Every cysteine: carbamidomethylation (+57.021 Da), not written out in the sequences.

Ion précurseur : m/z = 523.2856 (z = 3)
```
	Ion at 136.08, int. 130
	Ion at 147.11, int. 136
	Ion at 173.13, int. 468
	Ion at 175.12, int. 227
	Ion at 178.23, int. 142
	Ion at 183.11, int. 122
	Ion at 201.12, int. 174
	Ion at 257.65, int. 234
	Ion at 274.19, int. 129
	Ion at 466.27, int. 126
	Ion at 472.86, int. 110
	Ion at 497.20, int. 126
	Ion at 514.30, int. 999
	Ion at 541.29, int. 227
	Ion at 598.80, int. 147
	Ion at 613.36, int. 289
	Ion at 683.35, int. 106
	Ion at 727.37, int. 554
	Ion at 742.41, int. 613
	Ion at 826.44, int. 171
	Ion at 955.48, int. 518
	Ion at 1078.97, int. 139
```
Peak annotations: y1 = 175.12, y4 = 514.30, y4^2 = 257.65, y5 = 613.36, y6 = 742.41, b6 = 727.37, b7 = 826.44, b8 = 955.48, b4-18 = 466.27
Top candidate: ERVVQDVEVPIER (confidence 90%)
Chemical formula: C67H114N20O23
Monoisotopic mass: 1566.8366 Da
Mass error: -1.0 ppm
Matched intensity: 63%
Bonds covered: 5 of 12
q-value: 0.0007
Species: Mycolicibacterium smegmatis
Stretches of unproven order: E1-D6, P10-E12

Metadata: organism=Mycolicibacterium smegmatis. Sample conditions: material: cells; genotype: wild type (untagged); time: stationary phase (24 h); medium: Middlebrook 7H9 with 0.2% glycerol and 0.05% Tween 80; extract: anti-FLAG immunoprecipitation eluate. The peptides result from digestion with trypsin. For these measurements the instrument was Orbitrap Fusion Lumos and fragmentation was done by HCD.